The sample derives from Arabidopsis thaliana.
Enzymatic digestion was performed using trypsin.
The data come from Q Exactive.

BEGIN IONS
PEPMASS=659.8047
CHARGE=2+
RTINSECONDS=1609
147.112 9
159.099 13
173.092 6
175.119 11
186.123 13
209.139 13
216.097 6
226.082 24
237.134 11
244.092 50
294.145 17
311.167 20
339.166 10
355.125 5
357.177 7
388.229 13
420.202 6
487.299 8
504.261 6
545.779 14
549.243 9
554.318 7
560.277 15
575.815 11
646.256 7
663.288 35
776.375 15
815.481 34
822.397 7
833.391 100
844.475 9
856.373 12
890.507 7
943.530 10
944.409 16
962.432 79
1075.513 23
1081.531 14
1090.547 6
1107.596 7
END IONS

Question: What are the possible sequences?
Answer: ENIEGLNEMNR
Est. probability: 99%

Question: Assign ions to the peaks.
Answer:
175.12 y1
216.10 a2
226.08 b2-H2O
244.09 b2
339.17 b3-H2O
357.18 b3
420.20 y3
549.24 y4
646.26 y5-NH3
663.29 y5
776.38 y6
833.39 y7
962.43 y8
1075.51 y9

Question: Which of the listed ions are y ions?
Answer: y1, y3, y4, y5, y6, y7, y8 and y9.

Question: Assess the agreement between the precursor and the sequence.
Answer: Theoretical m/z 659.8064; mass error -2.6 ppm.

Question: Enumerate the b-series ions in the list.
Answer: b2 and b3.